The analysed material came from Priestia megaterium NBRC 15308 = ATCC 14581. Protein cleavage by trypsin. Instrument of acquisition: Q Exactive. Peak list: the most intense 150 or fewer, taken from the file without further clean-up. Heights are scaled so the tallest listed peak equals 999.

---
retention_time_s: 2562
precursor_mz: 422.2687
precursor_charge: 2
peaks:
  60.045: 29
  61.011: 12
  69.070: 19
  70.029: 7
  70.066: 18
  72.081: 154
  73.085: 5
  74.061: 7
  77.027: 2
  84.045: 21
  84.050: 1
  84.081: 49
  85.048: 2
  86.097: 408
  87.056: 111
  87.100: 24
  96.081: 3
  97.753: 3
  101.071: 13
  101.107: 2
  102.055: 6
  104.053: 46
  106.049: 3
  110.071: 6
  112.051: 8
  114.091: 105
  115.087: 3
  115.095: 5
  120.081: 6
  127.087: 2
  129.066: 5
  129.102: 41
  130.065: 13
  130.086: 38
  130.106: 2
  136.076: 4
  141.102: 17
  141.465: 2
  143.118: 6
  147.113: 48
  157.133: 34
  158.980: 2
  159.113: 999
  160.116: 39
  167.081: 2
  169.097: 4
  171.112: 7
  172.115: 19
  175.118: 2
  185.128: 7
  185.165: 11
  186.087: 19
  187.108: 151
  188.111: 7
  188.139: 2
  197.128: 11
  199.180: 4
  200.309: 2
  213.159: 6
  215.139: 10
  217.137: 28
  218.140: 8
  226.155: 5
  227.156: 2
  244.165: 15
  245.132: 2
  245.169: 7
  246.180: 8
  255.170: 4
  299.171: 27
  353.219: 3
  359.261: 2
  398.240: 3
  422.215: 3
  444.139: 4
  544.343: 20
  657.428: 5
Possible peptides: {"SVIGQLVK": "near certain"}
Mods: none
Chemical formula: C38H70N10O11
Bonds covered: 6 of 7
Protein: tRNA-2-methylthio-N(6)-dimethylallyladenosine synthase (miaB, A0A0B6A9C7)
Location: 479-486
Precursor neutral mass: 842.523 Da
Residues the ladder does not order: S1-V2
Explained peaks: 159.113 a2 | 86.097 Imm-L/I | 72.081 Imm-V | 187.108 b2 | 84.081 Imm-K-NH3 | 147.113 y1 | 129.102 y1-H2O | 160.116 a2 isotope | 130.086 y1-NH3 | 60.045 a1 | 299.171 internal IGQ | 87.100 Imm-L/I isotope | 84.045 Imm-Q-NH3 | 544.343 y5 | 186.087 internal GQ | 244.165 y4++ | 101.071 Imm-Q | 185.165 internal VI-CO | 246.180 y2 | 188.111 b2 isotope | 171.112 internal IG | 213.159 internal VI | 143.118 internal IG-CO | 657.428 y6 | 73.085 Imm-V isotope | 169.097 b2-H2O | 398.240 internal VIGQ | 359.261 y3 | 130.106 y1-H2O isotope | 101.107 Imm-K | 85.048 Imm-Q-NH3 isotope